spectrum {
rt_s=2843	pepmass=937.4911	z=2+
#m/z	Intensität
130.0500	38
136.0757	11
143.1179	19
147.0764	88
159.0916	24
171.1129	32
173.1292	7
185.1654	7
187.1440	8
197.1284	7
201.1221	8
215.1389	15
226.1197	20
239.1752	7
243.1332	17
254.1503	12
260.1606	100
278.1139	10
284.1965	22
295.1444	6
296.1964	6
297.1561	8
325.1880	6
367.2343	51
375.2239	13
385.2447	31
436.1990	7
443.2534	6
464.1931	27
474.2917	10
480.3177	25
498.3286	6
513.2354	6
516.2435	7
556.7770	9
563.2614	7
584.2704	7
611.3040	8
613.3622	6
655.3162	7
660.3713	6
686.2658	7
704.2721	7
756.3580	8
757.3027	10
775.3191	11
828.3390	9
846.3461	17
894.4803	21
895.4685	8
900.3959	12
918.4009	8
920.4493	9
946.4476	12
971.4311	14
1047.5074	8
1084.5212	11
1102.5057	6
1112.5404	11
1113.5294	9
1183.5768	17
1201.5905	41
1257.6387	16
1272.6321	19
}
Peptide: AVLTIDETGTEAAAATVLQ
How sure: 0.99
Runners-up: none found
Mods: none | Elemental formula: C80H136N20O31 | Theoretical neutral mass: 1872.9680 Da | Error: -0.2 ppm | Explained intensity: 56% | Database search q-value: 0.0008 | Specificity: one end was not made by the enzyme
Annotation: {"130.05": "y1-NH3", "143.12": "a2", "147.08": "y1", "171.11": "b2", "173.13": "int. TV-CO", "187.14": "int. LT-CO", "197.13": "int. LT-H2O", "201.12": "int. TV", "215.14": "int. LT", "243.13": "y2-NH3", "260.16": "y2", "284.20": "b3", "367.23": "b4-H2O", "385.24": "b4", "443.25": "y4-NH3", "480.32": "b5-H2O", "498.33": "b5", "1112.54": "b11-H2O", "1183.58": "b12-H2O", "1201.59": "b12", "1272.63": "b13"}

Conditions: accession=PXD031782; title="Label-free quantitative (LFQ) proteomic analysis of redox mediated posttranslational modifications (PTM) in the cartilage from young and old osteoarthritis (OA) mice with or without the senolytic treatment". Organism(s): Mus musculus. Sample conditions: strain: C57BL/6; material: knee joint cartilage; health: osteoarthritis (anterior cruciate ligament transection). The digesting enzyme was trypsin. The instrument was Q Exactive HF.